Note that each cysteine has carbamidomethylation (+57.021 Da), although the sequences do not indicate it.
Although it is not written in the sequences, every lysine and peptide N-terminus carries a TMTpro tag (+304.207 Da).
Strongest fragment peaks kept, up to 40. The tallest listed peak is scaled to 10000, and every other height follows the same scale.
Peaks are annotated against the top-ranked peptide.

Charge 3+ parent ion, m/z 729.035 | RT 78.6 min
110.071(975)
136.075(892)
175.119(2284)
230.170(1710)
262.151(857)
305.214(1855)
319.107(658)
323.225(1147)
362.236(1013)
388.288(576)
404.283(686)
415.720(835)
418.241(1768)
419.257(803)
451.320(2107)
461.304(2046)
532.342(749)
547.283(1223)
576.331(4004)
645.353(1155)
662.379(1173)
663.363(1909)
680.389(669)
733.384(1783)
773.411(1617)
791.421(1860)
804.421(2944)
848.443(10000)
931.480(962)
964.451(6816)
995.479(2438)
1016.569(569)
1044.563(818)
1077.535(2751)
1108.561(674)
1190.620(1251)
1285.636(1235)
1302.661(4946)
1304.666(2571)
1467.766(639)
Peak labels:
y1	175.119
y2	262.151
tag ion	305.214
internal CAS	319.107
b1	362.236
y4	418.241
b2	461.304
y5	547.283
b3	576.331
b4-H2O	645.353
b4	663.363
y7	733.384
b5-H2O	773.411
b5	791.421
y8	804.421
b6	848.443
b7-CH4SO	931.480
y9	964.451
b7	995.479
b8-CH4SO	1044.563
y10	1077.535
b8	1108.561
y11	1190.620
Assignment: GVDSQGM(ox)LLCASVEGVSR
Estimated probability: 99%
Modified residues: oxidation on M7
Monoisotopic mass: 2184.0839 Da
Cleavages seen: 15 of 17
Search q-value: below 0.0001
Protein match: Tyrosine--tRNA ligase, cytoplasmic (Yars1, Q91WQ3)
Residues: 433-450
Order not shown by the fragments: S12-V13, G15-V16

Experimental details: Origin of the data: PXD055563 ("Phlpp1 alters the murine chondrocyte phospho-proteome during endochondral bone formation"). Material from Mus musculus was analysed. Sample conditions: material: chondrocytes; extract: total protein (unenriched); fraction: 09. Proteins were proteolysed with trypsin. Measurements were performed with Orbitrap Fusion Lumos as the instrument.